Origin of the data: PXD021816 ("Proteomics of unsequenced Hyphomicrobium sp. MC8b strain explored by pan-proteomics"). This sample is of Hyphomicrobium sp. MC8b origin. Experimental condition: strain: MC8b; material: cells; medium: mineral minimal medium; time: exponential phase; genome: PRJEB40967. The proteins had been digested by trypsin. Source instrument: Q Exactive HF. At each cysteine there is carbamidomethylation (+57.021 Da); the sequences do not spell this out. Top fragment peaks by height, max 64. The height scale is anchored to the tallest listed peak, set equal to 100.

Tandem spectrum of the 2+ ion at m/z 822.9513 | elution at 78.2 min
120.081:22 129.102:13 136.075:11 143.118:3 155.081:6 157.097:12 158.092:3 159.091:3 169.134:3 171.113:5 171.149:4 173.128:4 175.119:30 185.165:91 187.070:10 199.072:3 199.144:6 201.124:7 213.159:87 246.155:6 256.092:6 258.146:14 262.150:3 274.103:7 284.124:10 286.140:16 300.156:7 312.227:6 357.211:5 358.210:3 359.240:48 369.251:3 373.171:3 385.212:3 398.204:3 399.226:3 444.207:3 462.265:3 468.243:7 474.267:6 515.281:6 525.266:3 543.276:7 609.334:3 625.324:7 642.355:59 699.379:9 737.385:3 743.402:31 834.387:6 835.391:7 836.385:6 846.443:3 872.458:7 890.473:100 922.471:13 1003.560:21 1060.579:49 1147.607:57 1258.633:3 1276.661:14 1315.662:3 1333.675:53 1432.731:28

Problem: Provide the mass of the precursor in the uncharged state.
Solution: Taking the proton mass 1.00728 off the m/z and then multiplying by 2 gives 1643.888 Da.

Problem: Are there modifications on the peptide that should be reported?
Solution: Nope.

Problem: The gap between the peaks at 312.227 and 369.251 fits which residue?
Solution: They sit 57.024 apart, and that matches glycine (G) (residue mass 57.021).

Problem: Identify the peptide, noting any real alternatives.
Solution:
1. IVVGESGIFTPADIAR | 99%

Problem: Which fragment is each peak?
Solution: {"y1": 175.119, "y2": 246.155, "y3": 359.240, "y4": 474.267, "y7": 743.402, "y8": 890.473, "y10": 1060.579, "y11": 1147.607, "y12": 1276.661, "y13": 1333.675, "y14": 1432.731, "b2": 213.159, "b3": 312.227, "b4": 369.251, "y1-NH3": 158.092, "y6-NH3": 625.324, "y8-H2O": 872.458, "y12-H2O": 1258.633, "y13-H2O": 1315.662, "a2": 185.165, "int VG-CO": 129.102, "int GI-CO": 143.118, "int VG": 157.097, "int GI": 171.113, "int VV-CO": 171.149, "int GE": 187.070, "int VV": 199.144, "int GES-H2O": 256.092, "int SGI": 258.146, "int GES": 274.103, "int PAD": 284.124, "int VGE": 286.140, "int ADI": 300.156, "int VGES": 373.171, "int PADIA": 468.243, "imm. F": 120.081}

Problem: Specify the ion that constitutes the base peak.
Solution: The peak at m/z 890.473 belongs to y8, i.e. the last 8 residues (FTPADIAR), charge 1+.

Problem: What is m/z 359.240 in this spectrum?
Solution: At m/z 359.240 the ion is y3, which denotes the last 3 residues (IAR), charge 1+.